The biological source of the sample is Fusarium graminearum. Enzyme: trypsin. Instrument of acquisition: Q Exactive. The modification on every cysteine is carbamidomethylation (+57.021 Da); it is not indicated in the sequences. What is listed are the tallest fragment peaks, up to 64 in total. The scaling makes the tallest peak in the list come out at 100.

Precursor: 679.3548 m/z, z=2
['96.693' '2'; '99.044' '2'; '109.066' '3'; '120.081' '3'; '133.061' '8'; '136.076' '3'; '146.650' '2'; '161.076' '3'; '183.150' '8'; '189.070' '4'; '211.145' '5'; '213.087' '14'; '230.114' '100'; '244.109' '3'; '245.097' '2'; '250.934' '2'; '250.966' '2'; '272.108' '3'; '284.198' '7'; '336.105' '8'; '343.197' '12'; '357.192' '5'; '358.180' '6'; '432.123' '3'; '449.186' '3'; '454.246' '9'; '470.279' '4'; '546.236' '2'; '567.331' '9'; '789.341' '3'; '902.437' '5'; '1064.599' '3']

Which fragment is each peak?
133.06 is y1, 230.11 is y2, 343.20 is y3, 189.07 is b2, 336.11 is b3, 546.24 is b5, 789.34 is b7, 902.44 is b8, 213.09 is y2-NH3, 272.11 is b3-CH4SO, 1064.60 is b10-CH4SO, 161.08 is a2, 183.15 is internal PI-CO, 211.15 is internal PI, 244.11 is internal WG, 245.10 is internal M(ox)P, 284.20 is internal GII, 357.19 is internal IWG, 358.18 is internal M(ox)PI, 454.25 is internal PIWG, 470.28 is internal IWGI, 567.33 is internal PIWGI

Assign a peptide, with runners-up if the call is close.
1. GMM(ox)PIWGIILPN | 90%
2. GM(ox)MPIWGIILPN | 5%

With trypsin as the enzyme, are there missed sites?
No site was missed.

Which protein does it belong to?
Phosphoglycerate mutase family protein (FUG_LOCUS585, A0A2H3FLA1, Gibberella zeae), residues 234 to 245.